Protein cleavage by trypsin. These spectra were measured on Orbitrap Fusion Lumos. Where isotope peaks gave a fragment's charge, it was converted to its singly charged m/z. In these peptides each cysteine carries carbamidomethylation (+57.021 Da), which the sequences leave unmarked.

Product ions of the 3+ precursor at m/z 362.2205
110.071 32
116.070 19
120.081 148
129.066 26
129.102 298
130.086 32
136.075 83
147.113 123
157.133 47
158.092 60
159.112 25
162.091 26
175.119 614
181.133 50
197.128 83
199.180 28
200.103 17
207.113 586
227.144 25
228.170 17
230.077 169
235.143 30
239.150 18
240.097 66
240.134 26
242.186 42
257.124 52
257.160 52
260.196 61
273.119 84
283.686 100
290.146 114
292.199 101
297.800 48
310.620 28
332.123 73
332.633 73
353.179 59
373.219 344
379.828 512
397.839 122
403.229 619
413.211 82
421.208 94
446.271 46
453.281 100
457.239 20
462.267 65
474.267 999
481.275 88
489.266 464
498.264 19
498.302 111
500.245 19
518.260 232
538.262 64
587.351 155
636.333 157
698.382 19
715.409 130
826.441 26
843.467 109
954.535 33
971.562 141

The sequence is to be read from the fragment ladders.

The neutral mass of the precursor (m/z 362.2205, 3+) is 1083.640 Da.

y fragments, read from the C-terminus, starting with one water and one proton (19.018):
y1 175.119: +156.101 = R
y2 290.146: +115.027 = D
y3 403.229: +113.083 = L/I
y4 474.267: +71.038 = A
y5 587.351: +113.084 = L/I
y6 715.409: +128.058 = Q
y7 843.467: +128.058 = Q
y8 971.562: +128.095 = K
Step from the final y ion to the whole peptide (MH+): 113.08 = L/I

The b ions, taken from the N-terminus, build up from a proton (1.007):
b2 242.186: +241.179 = a mass that would fit K + L/I
b4 498.302: +256.116 = tentatively Q + Q

The match is IKQQIALDR (calculated mass 1083.640 Da). Telling L from I takes more than these masses.

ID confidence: 99%
Fragment matches: 158.09 [y(1)-NH3]; 175.12 [y(1)]; 242.19 [b(2)]; 257.12 [int. QQ]; 257.16 [int. KQ]; 273.12 [y(2)-NH3]; 290.15 [y(2)]; 403.23 [y(3)]; 457.24 [y(4)-NH3]; 474.27 [y(4)]; 481.28 [b(4)-NH3]; 498.30 [b(4)]; 587.35 [y(5)]; 698.38 [y(6)-NH3]; 715.41 [y(6)]; 826.44 [y(7)-NH3]; 843.47 [y(7)]; 954.54 [y(8)-NH3]; 971.56 [y(8)]